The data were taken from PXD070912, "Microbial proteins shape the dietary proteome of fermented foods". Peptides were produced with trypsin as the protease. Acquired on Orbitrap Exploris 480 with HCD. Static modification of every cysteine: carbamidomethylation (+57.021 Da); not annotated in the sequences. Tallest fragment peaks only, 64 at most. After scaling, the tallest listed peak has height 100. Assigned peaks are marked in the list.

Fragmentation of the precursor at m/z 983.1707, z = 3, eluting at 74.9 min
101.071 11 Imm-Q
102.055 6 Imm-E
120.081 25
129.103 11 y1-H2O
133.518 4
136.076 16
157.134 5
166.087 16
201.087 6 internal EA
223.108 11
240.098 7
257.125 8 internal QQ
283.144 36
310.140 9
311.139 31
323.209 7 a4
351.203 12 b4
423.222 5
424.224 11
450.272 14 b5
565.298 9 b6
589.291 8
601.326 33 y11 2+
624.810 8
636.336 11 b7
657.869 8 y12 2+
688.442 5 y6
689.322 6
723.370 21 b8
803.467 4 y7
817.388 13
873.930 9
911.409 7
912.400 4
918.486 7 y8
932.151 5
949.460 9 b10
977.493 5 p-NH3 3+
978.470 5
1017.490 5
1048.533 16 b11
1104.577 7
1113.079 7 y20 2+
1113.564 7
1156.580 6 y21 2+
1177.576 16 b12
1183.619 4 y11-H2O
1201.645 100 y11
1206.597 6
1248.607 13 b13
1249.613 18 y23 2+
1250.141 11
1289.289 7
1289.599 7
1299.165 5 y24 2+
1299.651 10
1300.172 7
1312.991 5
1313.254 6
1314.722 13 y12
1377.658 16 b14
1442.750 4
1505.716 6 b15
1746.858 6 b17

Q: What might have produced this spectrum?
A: PGPVVDASPEVEAEQQLPSVDDATQLKK, confident

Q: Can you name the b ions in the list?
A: b4, b5, b6, b7, b8, b10, b11, b12, b13, b14, b15 and b17.

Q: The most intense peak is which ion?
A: At m/z 1201.645: y11, corresponding to the last 11 residues (PSVDDATQLKK), charge 1+.

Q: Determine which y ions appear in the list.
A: y6, y7, y8, y11, y12, y20, y21, y23 and y24.

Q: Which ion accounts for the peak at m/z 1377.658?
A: The signal at m/z 1377.658 corresponds to b14, namely the first 14 residues (PGPVVDASPEVEAE), charge 1+.